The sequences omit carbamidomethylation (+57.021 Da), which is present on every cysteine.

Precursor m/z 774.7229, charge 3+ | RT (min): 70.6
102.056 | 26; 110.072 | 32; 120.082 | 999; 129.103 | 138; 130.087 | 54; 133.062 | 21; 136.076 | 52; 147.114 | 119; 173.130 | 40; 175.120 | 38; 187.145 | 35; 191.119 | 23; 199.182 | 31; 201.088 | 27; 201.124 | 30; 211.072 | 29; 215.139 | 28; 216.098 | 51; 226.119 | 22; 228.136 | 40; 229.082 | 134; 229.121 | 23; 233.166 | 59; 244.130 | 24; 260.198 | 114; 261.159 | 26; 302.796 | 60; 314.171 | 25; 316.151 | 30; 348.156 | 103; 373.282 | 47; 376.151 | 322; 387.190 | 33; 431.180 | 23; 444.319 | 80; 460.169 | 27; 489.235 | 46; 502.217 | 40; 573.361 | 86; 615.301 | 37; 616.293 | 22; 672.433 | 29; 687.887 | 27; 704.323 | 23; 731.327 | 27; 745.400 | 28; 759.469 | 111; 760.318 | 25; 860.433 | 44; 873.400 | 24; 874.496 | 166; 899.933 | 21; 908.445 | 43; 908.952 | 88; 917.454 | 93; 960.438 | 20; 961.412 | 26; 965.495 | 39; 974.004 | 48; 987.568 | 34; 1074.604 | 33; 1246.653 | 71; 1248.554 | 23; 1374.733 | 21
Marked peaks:
m/z 147.114: y1 +K
m/z 260.198: y2 +I
m/z 373.282: y3 +L
m/z 187.145: y3 2+
m/z 444.319: y4 +A
m/z 573.361: y5 +E
m/z 672.433: y6 +V
m/z 759.469: y7 +S
m/z 874.496: y8 +D
m/z 987.568: y9 +L
m/z 1074.604: y10 +S
m/z 1246.653: y12 +GD
m/z 1374.733: y13 +K
m/z 687.887: y13 2+
m/z 745.400: y14 2+ +D
m/z 860.433: y16 2+ +TE
m/z 917.454: y17 2+ +N
m/z 974.004: y18 2+ +L
m/z 229.082: b2 +(fo)-EA
m/z 376.151: b3 +F
m/z 489.235: b4 +L
m/z 704.323: b6 +NT
m/z 1248.554: b11
m/z 129.103: y1-H2O
m/z 130.087: y1-NH3
m/z 908.445: y17-H2O 2+
m/z 908.952: y17-NH3 2+
m/z 965.495: y18-NH3 2+
m/z 211.072: b2-H2O
m/z 201.088: a2
m/z 348.156: a3
m/z 173.130: int SL-CO
m/z 201.124: int SL
m/z 216.098: int NT
m/z 228.136: int LN
m/z 229.121: int LD
m/z 233.166: int FL-CO
m/z 244.130: int DK
m/z 261.159: int FL
m/z 314.171: int EAL
m/z 316.151: int DSL
m/z 387.190: int SVEA
m/z 431.180: int DSLD
m/z 460.169: int NTED
m/z 102.056: imm(E)
m/z 120.082: imm(F)
Best match: (fo)-EAFLNTEDKGDSLDSVEALIK, 0.90
Modifications: formylation on the N-terminus; Monoisotopic mass: 2321.1275 Da; Precursor mass error: +8.4 ppm; Explained intensity: 87%; Bonds covered: 18 of 20

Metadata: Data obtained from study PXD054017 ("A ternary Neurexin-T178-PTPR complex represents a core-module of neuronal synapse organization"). The study covers Mus musculus and Rattus norvegicus. Cleaved with trypsin. Tandem mass spectra were obtained by HCD.